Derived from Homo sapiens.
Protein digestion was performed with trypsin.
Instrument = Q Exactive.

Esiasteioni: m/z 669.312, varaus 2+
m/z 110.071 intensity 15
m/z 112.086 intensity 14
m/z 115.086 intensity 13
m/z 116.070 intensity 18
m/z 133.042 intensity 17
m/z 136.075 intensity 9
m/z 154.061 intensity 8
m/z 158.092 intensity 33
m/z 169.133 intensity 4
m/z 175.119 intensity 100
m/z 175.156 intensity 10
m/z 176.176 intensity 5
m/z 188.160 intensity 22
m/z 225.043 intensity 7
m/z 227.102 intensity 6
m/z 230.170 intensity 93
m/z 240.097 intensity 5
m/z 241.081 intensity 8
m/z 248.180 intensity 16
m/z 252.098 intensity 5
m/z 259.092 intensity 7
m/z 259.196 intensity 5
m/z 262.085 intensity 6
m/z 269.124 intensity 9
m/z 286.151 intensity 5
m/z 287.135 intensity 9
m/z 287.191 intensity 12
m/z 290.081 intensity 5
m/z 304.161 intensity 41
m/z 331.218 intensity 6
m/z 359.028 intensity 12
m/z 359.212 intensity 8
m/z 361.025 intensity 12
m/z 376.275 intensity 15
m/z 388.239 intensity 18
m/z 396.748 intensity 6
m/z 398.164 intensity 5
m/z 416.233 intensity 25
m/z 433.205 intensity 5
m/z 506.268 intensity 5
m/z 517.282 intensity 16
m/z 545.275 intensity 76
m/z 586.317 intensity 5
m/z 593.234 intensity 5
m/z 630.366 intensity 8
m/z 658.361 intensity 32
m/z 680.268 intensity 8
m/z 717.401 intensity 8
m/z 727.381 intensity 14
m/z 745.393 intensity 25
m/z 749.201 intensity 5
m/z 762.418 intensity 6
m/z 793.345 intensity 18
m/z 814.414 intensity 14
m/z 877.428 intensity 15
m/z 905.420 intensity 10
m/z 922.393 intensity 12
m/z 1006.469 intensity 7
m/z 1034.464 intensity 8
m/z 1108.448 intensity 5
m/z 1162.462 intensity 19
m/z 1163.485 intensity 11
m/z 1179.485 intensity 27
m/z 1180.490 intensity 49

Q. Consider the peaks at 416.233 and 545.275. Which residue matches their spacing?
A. The gap amounts to 129.042; the matching residue is glutamate (E) at residue mass 129.043.

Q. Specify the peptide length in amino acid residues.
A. Its length is 9 residues.

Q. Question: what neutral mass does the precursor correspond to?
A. Applying (m/z − 1.00728) × 2 yields 1336.609 Da.

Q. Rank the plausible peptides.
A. [TMT6plex]-GEELSC[Carbamidomethyl]EER
Reliability: very high, 99%

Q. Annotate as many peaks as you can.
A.
112.09,immonium R-17
133.04,immonium C(cam)
158.09,y1-17
175.12,y1
230.17,intact tag
241.08,int EE-18
259.09,int EE
259.20,a1
262.09,int C[Carbamidomethyl]E-28
286.15,y2-18
287.14,y2-17
287.19,b1
290.08,int C[Carbamidomethyl]E
304.16,y2
388.24,a2
416.23,b2
433.21,y3
517.28,a3
545.28,b3
593.23,y4
630.37,a4
658.36,b4
680.27,y5
717.40,a5
727.38,b5-18
745.39,b5
793.35,y6
877.43,a6
905.42,b6
922.39,y7
1006.47,a7
1034.46,b7

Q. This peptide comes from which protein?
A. 14-3-3 protein sigma (SFN, P31947), residues 33 to 41.